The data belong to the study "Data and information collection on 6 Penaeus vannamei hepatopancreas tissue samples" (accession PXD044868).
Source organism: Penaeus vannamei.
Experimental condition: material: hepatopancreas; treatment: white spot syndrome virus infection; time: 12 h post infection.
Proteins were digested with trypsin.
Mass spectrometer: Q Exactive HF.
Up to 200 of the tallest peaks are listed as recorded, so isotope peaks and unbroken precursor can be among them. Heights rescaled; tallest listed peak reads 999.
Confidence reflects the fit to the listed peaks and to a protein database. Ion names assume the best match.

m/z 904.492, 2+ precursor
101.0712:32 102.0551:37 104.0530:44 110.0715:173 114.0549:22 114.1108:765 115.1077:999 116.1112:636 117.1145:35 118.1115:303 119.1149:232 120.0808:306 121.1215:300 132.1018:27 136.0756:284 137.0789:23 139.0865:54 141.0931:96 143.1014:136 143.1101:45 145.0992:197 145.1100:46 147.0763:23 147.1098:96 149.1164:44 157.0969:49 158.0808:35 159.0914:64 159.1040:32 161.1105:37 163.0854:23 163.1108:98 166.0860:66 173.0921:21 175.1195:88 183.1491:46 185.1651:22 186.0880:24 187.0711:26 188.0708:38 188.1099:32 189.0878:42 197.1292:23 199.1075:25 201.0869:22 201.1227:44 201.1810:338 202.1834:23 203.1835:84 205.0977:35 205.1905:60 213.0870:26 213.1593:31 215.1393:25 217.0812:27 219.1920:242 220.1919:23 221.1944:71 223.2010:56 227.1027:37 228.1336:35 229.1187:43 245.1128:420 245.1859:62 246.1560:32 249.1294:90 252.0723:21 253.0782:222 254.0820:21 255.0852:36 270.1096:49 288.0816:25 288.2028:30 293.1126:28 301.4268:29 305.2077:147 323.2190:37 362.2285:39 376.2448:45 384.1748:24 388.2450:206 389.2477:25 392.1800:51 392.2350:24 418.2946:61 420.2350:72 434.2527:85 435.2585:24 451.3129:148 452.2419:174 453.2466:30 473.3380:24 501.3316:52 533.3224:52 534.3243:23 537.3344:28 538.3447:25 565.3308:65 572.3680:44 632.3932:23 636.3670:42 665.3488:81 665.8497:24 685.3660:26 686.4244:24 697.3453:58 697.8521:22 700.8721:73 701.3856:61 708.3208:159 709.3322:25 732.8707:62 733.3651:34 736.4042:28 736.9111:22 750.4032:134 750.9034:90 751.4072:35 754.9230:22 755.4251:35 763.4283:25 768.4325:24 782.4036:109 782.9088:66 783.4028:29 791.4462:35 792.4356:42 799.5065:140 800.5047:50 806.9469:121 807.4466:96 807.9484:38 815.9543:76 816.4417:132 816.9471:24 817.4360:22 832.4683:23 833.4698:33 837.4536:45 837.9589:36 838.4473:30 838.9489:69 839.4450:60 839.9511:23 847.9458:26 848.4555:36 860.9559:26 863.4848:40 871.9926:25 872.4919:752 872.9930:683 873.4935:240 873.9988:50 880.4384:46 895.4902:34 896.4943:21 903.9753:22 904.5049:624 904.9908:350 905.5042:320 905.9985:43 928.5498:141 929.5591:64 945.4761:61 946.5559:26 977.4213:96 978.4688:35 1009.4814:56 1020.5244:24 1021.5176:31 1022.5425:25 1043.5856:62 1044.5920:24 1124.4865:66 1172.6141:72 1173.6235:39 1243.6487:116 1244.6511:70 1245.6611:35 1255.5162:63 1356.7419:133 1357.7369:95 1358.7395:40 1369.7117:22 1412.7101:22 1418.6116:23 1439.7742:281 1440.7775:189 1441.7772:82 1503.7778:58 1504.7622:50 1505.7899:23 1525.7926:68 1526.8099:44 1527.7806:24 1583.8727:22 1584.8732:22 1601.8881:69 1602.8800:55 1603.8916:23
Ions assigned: 132.1018 y1, 245.1859 y2, 686.4244 y6, 799.5065 y7, 928.5498 y8, 1043.5856 y9, 1172.6141 y10, 1243.6487 y11, 1356.7419 y12, 452.2419 b1, 565.3308 b2, 636.3670 b3, 880.4384 b5, 1009.4814 b6, 697.3453 b9++, 732.8707 b10++, 782.4036 b11++, 838.9489 b12++, 501.3316 b2-CH4SO, 572.3680 b3-CH4SO, 816.4417 b5-CH4SO, 537.3344 a2, 872.4919 p-CH4SO++, 895.4902 p-H2O++, 102.0551 immonium E, 104.0530 immonium M, 114.1108 reporter ion, 115.1077 reporter ion, 116.1112 reporter ion, 117.1145 reporter ion, 118.1115 reporter ion, 119.1149 reporter ion, 121.1215 reporter ion, 453.2466 b1 iso1, 697.8521 b9++ iso1, 782.9088 b11++ iso1, 800.5047 y7 iso1, 839.4450 b12++ iso1, 839.9511 b12++ iso2, 872.9930 p-CH4SO++ iso1, 873.4935 p-CH4SO++ iso2, 873.9988 p-CH4SO++ iso3, 929.5591 y8 iso1, 1044.5920 y9 iso1, 1173.6235 y10 iso1, 1244.6511 y11 iso1, 1245.6611 y11 iso2, 1357.7369 y12 iso1, 1358.7395 y12 iso2
Match: [+304.2054]-M[+15.9949]LAEDELRDAVLL [firm]
Calculated mass: 1806.9704 Da | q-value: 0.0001 | Taxon: Penaeus vannamei | Peptide ends: one end was not made by the enzyme